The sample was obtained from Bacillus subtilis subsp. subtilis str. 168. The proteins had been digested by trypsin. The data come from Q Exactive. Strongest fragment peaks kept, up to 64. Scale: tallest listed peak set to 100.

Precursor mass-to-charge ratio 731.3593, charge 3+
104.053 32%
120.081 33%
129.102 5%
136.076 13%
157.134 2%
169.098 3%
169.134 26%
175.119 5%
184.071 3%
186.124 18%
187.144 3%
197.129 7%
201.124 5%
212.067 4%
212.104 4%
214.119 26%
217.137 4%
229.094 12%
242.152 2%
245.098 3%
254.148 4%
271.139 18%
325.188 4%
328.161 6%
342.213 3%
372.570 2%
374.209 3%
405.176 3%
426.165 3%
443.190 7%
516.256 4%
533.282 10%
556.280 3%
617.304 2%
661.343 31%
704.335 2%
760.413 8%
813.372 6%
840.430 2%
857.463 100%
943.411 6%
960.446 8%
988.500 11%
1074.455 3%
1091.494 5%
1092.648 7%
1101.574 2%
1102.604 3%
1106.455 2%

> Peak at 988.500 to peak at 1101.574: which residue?
The spacing of 113.074 matches leucine or isoleucine (L/I), whose residue mass is 113.084.

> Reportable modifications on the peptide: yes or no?
None.

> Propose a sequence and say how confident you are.
NNVDIQEFMIMPVGAPNFR
Chance of being right: 99%

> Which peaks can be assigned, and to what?
immonium M 104.053
immonium F 120.081
internal-AP 169.098
internal-PV-CO 169.134
y1 175.119
internal-NV-CO 186.124
internal-PV 197.129
b2-NH3 212.067
internal-PN 212.104
internal-NV 214.119
b2 229.094
internal-IQ 242.152
internal-PVGA 325.188
b3 328.161
internal-QEF 405.176
b4-NH3 426.165
b4 443.190
y4-NH3 516.256
y4 533.282
b5 556.280
y6 661.343
y7 760.413
b7 813.372
y8-NH3 840.430
y8 857.463
b8-NH3 943.411
b8 960.446
y9 988.500
b9-NH3 1074.455
b9 1091.494
y10 1101.574

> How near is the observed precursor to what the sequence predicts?
The m/z calculates to 731.3591, so the error is +0.3 ppm.

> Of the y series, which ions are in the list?
y1, y4, y6, y7, y8, y9 and y10.

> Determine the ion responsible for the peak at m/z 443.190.
The peak at m/z 443.190 is the ion b4, which here means the first 4 residues (NNVD), charge 1+.

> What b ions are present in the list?
b2, b3, b4, b5, b7, b8 and b9.